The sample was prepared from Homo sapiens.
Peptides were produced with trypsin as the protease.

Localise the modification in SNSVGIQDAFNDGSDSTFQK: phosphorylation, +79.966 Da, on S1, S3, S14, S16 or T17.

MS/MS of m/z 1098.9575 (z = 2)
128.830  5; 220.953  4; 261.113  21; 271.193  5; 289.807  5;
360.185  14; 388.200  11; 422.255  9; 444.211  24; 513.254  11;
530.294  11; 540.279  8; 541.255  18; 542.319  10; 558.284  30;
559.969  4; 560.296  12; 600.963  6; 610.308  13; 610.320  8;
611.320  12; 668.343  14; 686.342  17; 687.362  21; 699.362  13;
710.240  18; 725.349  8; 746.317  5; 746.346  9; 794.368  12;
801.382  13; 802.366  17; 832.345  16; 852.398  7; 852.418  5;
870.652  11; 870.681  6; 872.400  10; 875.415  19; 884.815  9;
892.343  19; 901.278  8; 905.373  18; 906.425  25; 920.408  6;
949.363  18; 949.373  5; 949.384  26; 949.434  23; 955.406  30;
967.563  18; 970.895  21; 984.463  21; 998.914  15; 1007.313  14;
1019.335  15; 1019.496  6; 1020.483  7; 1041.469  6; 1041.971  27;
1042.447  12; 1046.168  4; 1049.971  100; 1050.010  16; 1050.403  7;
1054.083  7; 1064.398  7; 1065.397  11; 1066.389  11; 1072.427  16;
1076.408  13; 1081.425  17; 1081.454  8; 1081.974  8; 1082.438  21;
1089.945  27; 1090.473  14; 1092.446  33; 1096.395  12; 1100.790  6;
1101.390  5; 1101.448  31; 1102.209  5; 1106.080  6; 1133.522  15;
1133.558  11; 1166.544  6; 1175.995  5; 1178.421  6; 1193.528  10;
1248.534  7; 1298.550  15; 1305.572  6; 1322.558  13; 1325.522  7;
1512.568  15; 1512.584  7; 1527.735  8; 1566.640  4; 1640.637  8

S14, not S16, is consistent with y5 at 610.320 and y6 at 725.349. On the basis of y5 at 610.320 and y6 at 725.349, the site that fits is S14, not T17. What is seen for b6 at 558.284, y7 at 892.343 and y8 at 949.363 fits S14 and does not fit S3. The modification resides on S14; written in full, SNSVGIQDAFNDGS[Phospho]DSTFQK.

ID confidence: 0.98
Fragment assignments: a6 (530.294), b6-H2O (540.279), b6-NH3 (541.255), b6 (558.284), y5 (610.320), b7-H2O (668.343), b7 (686.342), y6 (725.349), y7-H3PO4 (794.368), b8 (801.382), b9 (872.400), y7 (892.343), y16++ (905.373), y8 (949.363), y18-H3PO4++ (949.434), b10 (1019.496), precursor-H3PO4++ (1049.971), y9 (1064.398), precursor-H2O++ (1089.945), b11 (1133.522), y10 (1178.421), b12 (1248.534), y12-H3PO4 (1298.550), b13 (1305.572), y11 (1325.522)